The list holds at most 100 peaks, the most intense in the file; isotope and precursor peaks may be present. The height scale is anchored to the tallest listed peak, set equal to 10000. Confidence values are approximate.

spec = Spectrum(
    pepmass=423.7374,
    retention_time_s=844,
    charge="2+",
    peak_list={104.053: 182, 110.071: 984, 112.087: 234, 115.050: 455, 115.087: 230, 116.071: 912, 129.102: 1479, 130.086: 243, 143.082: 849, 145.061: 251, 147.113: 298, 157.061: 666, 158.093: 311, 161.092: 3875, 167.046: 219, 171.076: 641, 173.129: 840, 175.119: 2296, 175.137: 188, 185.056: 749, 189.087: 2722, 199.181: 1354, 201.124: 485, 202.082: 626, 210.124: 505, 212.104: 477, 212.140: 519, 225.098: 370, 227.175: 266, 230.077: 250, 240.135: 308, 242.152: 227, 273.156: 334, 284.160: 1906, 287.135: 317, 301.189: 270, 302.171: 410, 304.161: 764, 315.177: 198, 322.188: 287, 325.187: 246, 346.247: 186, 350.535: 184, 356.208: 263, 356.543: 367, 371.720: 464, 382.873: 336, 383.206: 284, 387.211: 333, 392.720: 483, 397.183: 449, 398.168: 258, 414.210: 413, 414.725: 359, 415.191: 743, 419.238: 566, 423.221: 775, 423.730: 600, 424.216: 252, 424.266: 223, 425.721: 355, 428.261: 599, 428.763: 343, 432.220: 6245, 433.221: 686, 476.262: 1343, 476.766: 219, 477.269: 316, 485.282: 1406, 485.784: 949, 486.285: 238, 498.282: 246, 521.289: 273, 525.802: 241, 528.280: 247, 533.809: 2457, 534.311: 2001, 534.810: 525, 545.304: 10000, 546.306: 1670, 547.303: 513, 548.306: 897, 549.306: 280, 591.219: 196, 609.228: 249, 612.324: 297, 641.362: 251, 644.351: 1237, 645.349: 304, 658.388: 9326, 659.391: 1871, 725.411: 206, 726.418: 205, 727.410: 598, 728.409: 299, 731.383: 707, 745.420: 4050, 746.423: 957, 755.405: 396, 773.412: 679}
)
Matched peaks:
m/z 175.119: y1
m/z 304.161: y2
m/z 432.220: y3
m/z 545.304: y4
m/z 273.156: y4^2
m/z 658.388: y5
m/z 745.420: y6
m/z 189.087: b2
m/z 302.171: b3
m/z 158.093: y1-NH3
m/z 287.135: y2-NH3
m/z 414.210: y3-H2O
m/z 415.191: y3-NH3
m/z 528.280: y4-NH3
m/z 641.362: y5-NH3
m/z 727.410: y6-H2O
m/z 171.076: b2-H2O
m/z 284.160: b3-H2O
m/z 161.092: a2
m/z 173.129: internal SL-CO
m/z 199.181: internal LI-CO
m/z 201.124: internal SL
m/z 227.175: internal LI
m/z 242.152: internal IQ
m/z 112.087: immonium R-NH3
m/z 433.221: y3 iso1
m/z 546.306: y4 iso1
m/z 659.391: y5 iso1
m/z 728.409: y6-H2O iso1
m/z 746.423: y6 iso1
Likeliest peptide: TSLIQER
Estimated confidence: firm
Close rivals: n/a
Modifications: none; Mass error: -0.5 ppm; Share of listed intensity explained: 60%; Cleavages seen: 6 of 6; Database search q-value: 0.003; From protein: Biopolymer transport protein ExbD/TolR (Amuc_0546, B2UP14); Protein's organism: Akkermansia muciniphila; Neutral mass: 845.460 Da; Stretches of unproven order: none

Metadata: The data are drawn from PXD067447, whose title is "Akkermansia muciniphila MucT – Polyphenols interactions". Material from Akkermansia muciniphila ATCC BAA-835 was analysed. Experimental condition: strain: MucT (ATCC BAA-835); material: cells; medium: basal medium; treatment: vehicle control; time: 21 h. The peptides come from proteins digested with trypsin. The measurements used Orbitrap Exploris 480 as the mass spectrometer and HCD for fragmentation.